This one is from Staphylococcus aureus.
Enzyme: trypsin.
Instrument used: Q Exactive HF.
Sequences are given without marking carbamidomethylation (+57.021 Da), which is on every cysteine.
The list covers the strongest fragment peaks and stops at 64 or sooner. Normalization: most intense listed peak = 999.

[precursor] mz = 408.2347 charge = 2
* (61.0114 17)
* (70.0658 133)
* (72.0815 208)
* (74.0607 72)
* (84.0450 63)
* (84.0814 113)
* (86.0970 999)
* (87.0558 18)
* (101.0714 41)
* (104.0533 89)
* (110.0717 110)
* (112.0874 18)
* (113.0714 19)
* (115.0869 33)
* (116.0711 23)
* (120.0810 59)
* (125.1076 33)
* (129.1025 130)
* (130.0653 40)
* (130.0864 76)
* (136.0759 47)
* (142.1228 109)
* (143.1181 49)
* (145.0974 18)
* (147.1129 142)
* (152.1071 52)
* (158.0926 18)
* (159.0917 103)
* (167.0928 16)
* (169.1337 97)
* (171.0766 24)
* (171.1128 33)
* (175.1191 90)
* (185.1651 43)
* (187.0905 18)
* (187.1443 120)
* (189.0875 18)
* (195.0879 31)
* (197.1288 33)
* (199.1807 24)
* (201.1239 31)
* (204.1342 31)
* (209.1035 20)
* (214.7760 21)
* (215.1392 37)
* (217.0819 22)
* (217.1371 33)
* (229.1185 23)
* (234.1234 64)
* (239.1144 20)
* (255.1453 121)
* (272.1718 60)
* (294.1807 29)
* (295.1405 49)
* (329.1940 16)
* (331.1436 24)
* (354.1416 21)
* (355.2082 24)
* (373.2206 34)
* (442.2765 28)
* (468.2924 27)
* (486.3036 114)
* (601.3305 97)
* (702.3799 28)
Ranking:
* LTDLTPR | 0.99
PTMs: none | Molecular formula: C35H62N10O12 | Theoretical neutral mass: 814.4549 Da | Mass error: -0.0 ppm | Cleavages seen: 6 of 6 | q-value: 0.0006
Fragment assignments: immonium P (70.0658), immonium T (74.0607), immonium L/I (86.0970), immonium R-NH3 (112.0874), y1-NH3 (158.0926), y1 (175.1191), a2 (187.1443), int TD-CO (189.0875), b2-H2O (197.1288), int DL-CO (201.1239), b2 (215.1392), int TD (217.0819), int DL (229.1185), y2-NH3 (255.1453), y2 (272.1718), y3-H2O (355.2082), y3 (373.2206), y4-H2O (468.2924), y4 (486.3036), y5 (601.3305), y6 (702.3799)